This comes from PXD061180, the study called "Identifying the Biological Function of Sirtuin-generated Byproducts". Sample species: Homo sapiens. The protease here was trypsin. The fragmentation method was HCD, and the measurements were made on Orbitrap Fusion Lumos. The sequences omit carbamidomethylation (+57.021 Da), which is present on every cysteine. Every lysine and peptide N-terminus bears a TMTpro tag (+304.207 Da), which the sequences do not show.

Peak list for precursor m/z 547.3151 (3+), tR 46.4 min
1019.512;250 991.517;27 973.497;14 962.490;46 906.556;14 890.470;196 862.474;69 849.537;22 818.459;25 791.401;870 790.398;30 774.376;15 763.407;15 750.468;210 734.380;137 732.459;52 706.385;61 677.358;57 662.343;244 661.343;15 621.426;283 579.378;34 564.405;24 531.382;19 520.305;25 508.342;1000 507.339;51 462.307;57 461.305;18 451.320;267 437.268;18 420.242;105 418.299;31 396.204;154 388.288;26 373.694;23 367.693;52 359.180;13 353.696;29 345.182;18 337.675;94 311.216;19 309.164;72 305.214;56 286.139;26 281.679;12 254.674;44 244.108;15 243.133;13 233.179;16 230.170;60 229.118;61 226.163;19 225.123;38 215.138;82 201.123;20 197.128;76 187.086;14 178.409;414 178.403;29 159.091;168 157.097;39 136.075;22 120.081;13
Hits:
- DQWGVELGK [99%]
Molecular formula: C62[13C]14H120N14[15N]4O21
Mass error: +0.5 ppm
Backbone bonds with an ion: 7 of 8
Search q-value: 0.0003
From protein: Glucose-6-phosphate isomerase (GPI, P06744)
Residues: 511-519
Species: Homo sapiens
Neutral mass: 1638.923 Da
Cleavage: one end was not made by the enzyme
Peak labels:
| m/z | ion |
|---|---|
| 508.342 | y2+ |
| 791.401 | b4+ |
| 621.426 | y3+ |
| 451.320 | y1+ |
| 1019.512 | b6+ |
| 750.468 | y4+ |
| 890.470 | b5+ |
| 159.091 | imm(W) |
| 734.380 | b3+ |
| 420.242 | b1+ |
| 215.138 | int(EL-CO) |
| 862.474 | a5+ |
| 229.118 | int(VE) |
| 706.385 | a3+ |
| 305.214 | cleaved tag |
| 732.459 | y4-H2O+ |
| 254.674 | y2++ |
| 157.097 | int(GV) |
| 225.123 | int(EL-H2O) |
| 991.517 | a6+ |
| 286.139 | int(GVE) |
| 520.305 | a2+ |
| 849.537 | y5+ |
| 201.123 | int(VE-CO) |
| 311.216 | y3++ |
| 226.163 | y1++ |
| 774.376 | b4-NH3+ |
| 763.407 | a4+ |
| 244.108 | int(WG) |
| 906.556 | y6+ |
| 243.133 | int(EL) |